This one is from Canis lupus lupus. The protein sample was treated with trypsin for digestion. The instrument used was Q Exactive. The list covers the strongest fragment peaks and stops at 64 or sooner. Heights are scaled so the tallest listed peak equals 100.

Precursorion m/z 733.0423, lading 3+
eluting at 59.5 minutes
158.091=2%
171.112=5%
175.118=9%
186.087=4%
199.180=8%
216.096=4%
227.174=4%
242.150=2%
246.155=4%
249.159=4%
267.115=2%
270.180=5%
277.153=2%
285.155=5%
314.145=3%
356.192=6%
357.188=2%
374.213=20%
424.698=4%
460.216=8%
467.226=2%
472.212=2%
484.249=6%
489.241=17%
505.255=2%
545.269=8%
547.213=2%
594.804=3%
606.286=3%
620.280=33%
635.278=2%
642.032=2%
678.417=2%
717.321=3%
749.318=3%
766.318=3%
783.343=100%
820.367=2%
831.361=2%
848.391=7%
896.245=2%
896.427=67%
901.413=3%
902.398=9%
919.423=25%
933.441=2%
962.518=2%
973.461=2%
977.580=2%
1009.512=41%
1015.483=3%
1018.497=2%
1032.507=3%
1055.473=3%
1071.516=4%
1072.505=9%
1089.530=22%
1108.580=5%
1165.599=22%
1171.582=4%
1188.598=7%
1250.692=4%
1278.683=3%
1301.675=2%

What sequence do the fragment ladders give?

Neutral precursor mass: 2196.105 Da, from m/z 733.0423 at charge 3+.

y-ion ladder, read starting at the C-terminus, from H2O plus a proton (19.018):
y1 175.118: +156.100 = R
y2 246.155: +71.037 = A
y3 374.213: +128.058 = Q
y4 489.241: +115.028 = D
y5 620.280: +131.039 = M
y6 783.343: +163.063 = Y
y7 896.427: +113.084 = L/I
y8 1009.512: +113.085 = L/I
y9 1108.580: +99.068 = V
y10 1165.599: +57.019 = G
y11 1278.683: +113.084 = L/I
Between the last y ion and the whole peptide (MH+): 918.43 = a gap of unknown composition

In the b series, reading runs from the N-terminus and begins at a proton (1.007):
b2 171.112: +170.105 = a gap consistent with A + V, or G + L/I
b3 285.155: +114.043 = N
b4 356.192: +71.037 = A
b5 484.249: +128.057 = Q
b? 848.391: +364.142 = a gap of unknown composition
b? 919.423: +71.032 = A
b? 1032.507: +113.084 = L/I
b? 1089.530: +57.023 = G
b? 1188.598: +99.068 = V
b? 1301.675: +113.077 = L/I

What the steps support is (170.105 Da)NAQ(364.142 Da)ALGVLLYMDQAR; they leave the rest open. L stands for leucine or isoleucine, which have the same mass.

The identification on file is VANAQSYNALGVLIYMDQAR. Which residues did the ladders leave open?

Gap 170.105 -> VA (170.106)
Gap 364.142 -> SYN (364.138)
Total: 2196.100 Da calculated, 2196.105 Da from the precursor.

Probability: 99%
Peaks accounted for: 175.118 -> y1 +R; 246.155 -> y2 +A; 374.213 -> y3 +Q; 489.241 -> y4 +D; 620.280 -> y5 +M; 783.343 -> y6 +Y; 896.427 -> y7 +I; 1009.512 -> y8 +L; 505.255 -> y8^2+; 1108.580 -> y9 +V; 1165.599 -> y10 +G; 1278.683 -> y11 +L; 171.112 -> b2 +VA; 285.155 -> b3 +N; 356.192 -> b4 +A; 484.249 -> b5 +Q; 848.391 -> b8 +SYN; 919.423 -> b9 +A; 1032.507 -> b10 +L; 1089.530 -> b11 +G; 1188.598 -> b12 +V; 1301.675 -> b13 +L; 158.091 -> y1-NH3; 357.188 -> y3-NH3; 472.212 -> y4-NH3; 766.318 -> y6-NH3; 467.226 -> b5-NH3; 717.321 -> b7-NH3; 831.361 -> b8-NH3; 901.413 -> b9-H2O; 902.398 -> b9-NH3; 1015.483 -> b10-NH3; 1071.516 -> b11-H2O; 1072.505 -> b11-NH3; 186.087 -> int(AN); 199.180 -> int(LI-CO); 216.096 -> int(QS); 227.174 -> int(LI); 242.150 -> int(ALG); 249.159 -> int(IY-CO); 270.180 -> int(LGV); 277.153 -> int(IY); 314.145 -> int(NAQ)